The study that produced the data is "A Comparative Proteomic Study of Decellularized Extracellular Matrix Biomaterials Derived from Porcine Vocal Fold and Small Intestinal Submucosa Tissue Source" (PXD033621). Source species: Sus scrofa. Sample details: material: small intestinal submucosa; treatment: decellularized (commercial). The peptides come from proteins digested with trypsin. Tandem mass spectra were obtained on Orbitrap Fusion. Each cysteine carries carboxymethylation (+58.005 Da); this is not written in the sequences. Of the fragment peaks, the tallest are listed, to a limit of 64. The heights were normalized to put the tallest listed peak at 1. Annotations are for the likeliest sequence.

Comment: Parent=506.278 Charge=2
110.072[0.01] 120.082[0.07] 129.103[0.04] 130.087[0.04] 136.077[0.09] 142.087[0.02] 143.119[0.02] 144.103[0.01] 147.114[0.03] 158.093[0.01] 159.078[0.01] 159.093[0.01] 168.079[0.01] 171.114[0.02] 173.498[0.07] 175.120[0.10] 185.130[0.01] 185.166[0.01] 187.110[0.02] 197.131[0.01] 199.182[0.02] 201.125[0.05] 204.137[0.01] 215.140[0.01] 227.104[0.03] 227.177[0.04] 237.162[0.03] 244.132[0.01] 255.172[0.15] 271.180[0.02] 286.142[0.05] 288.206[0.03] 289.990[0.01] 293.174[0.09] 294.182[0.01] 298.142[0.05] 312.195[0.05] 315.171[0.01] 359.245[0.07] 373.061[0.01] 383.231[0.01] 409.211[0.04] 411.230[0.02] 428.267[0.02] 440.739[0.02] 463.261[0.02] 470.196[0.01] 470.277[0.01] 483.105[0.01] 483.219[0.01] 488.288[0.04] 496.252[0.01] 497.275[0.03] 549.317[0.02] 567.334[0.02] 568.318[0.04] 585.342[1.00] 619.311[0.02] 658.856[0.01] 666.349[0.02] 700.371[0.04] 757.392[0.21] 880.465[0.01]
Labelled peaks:
175.12: y1 +R
288.21: y2 +L
359.25: y3 +A
488.29: y4 +E
585.34: y5 +P
293.17: y5++
700.37: y6 +D
757.39: y7 +G
142.09: b1 +[Formyl]-I
255.17: b2 +L
312.20: b3 +G
158.09: y1-NH3
271.18: y2-NH3
470.28: y4-H2O
567.33: y5-H2O
568.32: y5-NH3
237.16: b2-H2O
294.18: b3-H2O
409.21: b4-H2O
227.18: a2
497.28: p-H2O++
143.12: internal LG-CO
171.11: internal LG
185.13: internal AL
227.10: internal PE
286.14: internal LGD
298.14: internal PEA
411.23: internal PEAL
Assignment: [Formyl]-ILGDPEALR, 0.85
Share of listed intensity explained: 75% | Backbone bonds with an ion: 8 of 8 | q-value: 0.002 | Observed mass: 1010.541 Da